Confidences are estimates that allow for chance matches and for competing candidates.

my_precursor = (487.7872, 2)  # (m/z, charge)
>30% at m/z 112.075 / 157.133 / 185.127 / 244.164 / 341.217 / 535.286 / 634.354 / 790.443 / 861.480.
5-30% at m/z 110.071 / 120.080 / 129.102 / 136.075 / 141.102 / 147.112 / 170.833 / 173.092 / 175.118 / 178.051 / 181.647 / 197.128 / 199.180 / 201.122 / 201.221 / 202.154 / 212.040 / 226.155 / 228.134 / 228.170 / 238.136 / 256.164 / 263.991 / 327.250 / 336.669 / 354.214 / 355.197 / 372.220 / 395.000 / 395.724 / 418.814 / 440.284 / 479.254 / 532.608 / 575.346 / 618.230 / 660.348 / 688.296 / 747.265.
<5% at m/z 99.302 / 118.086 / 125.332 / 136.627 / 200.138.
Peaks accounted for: 147.112 y1; 244.164 y2; 372.220 y3; 535.286 y4; 634.354 y5; 790.443 y6; 395.724 y6 2+; 861.480 y7; 185.127 b2; 341.217 b3; 440.284 b4; 129.102 y1-H2O; 226.155 y2-H2O; 354.214 y3-H2O; 355.197 y3-NH3; 157.133 a2; 200.138 internal AK(fo)-CO; 228.134 internal AK(fo); 228.170 internal K(fo)V-CO; 256.164 internal K(fo)V; 136.075 imm. Y
Candidates:
- LAK(fo)VYQPK: 90%
Chemical formula: C46H75N11O12 | Theoretical neutral mass: 973.5597 Da | Bond coverage: 7 of 7 | Source protein: Protein FAM98A (FAM98A, Q8NCA5) | Species: Homo sapiens | Neutral mass: 973.560 Da

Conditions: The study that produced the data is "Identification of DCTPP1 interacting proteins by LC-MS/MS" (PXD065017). Sampled organism(s): Homo sapiens. Recorded for this sample: strain: HTR-8/SVneo; material: cell lysate; treatment: anti-HA immunoprecipitation; extract: anti-HA immunoprecipitate, in-gel tryptic digest. For digestion, trypsin was used. Data acquired on Orbitrap Eclipse. Processing: isotope clusters collapsed and converted to charge 1; other peaks left as measured.